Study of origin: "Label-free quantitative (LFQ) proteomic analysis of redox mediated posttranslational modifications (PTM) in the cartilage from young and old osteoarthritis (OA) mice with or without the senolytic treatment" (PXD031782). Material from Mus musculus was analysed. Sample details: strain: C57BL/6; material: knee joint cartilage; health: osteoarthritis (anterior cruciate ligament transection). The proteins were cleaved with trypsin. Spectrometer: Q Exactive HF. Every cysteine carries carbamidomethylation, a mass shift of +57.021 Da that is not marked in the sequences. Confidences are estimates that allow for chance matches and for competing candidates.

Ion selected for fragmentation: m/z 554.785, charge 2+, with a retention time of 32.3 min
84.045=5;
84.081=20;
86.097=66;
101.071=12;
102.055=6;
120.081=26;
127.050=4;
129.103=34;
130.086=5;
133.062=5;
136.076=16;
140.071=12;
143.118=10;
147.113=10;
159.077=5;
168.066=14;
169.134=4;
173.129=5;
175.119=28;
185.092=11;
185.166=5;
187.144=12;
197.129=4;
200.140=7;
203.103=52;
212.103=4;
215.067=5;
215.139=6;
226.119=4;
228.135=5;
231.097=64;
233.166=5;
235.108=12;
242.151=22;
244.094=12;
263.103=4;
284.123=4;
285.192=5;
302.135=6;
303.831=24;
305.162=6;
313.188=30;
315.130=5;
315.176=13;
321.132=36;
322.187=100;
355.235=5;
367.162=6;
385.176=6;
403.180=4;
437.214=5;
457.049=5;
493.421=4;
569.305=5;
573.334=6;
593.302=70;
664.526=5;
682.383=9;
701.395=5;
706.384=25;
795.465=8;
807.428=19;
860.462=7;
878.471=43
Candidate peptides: {"TEATIGVDFR": "99%"}
Chemical formula: C48H77N13O17; Calculated mass: 1107.5560 Da; Intensity explained: 59%; Order taken from the database: T1-E2, G6-V7
Labelled peaks:
84.045,immonium E-H2O
86.097,immonium L/I
102.055,immonium E
120.081,immonium F
175.119,y1
187.144,internal TI-CO
197.129,internal TI-H2O
203.103,a2
215.139,internal TI
231.097,b2
235.108,internal DF-CO
263.103,internal DF
284.123,b3-H2O
302.135,b3
305.162,y2-NH3
322.187,y2
385.176,b4-H2O
403.180,b4
437.214,y3
593.302,y5
706.384,y6
807.428,y7
860.462,y8-H2O
878.471,y8